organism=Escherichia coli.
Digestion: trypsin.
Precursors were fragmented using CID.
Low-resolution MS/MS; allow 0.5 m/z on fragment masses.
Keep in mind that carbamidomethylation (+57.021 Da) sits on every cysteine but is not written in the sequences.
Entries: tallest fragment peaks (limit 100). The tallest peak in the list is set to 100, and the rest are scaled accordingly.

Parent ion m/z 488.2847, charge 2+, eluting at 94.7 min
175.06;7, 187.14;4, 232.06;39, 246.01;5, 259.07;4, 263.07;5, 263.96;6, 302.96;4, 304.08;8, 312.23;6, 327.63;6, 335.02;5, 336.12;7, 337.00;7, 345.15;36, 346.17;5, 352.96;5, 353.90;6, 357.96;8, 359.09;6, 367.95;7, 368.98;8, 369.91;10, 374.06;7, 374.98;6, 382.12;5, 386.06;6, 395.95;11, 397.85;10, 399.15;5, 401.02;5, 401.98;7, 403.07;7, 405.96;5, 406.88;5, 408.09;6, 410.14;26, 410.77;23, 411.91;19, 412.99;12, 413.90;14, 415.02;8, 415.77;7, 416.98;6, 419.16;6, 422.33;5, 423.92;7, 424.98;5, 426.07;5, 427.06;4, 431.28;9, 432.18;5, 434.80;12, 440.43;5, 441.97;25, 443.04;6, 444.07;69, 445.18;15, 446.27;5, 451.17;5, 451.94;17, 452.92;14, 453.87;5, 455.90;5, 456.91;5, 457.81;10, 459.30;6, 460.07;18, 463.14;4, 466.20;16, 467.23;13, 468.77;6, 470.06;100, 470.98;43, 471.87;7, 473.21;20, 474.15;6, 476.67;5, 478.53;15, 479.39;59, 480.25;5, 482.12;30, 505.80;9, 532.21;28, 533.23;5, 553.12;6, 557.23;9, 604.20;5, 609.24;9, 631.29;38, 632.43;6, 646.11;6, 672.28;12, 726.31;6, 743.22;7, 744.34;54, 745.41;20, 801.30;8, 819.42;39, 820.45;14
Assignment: GVFN[Deamidated]LVLGR
Match confidence: high, 98%
Modifications: deamidation on N4
Molecular formula: C45H74N12O12
Mass error: -0.1 ppm
Matched intensity: 39%
Backbone bonds with an ion: 7 of 8
Taxon: Escherichia coli
Residues the ladder does not order: G1-V2
Peak assignments: 175.06 y1 | 232.06 y2 | 304.08 b3 | 345.15 y3 | 410.14 y7²⁺ | 419.16 b4 | 444.07 y4 | 445.18 y4 iso1 | 479.39 prec-H2O²⁺ | 532.21 b5 | 533.23 b5 iso1 | 557.23 y5 | 631.29 b6 | 632.43 b6 iso1 | 672.28 y6 | 726.31 b7-H2O | 744.34 b7 | 745.41 b7 iso1 | 801.30 b8 | 819.42 y7 | 820.45 y7 iso1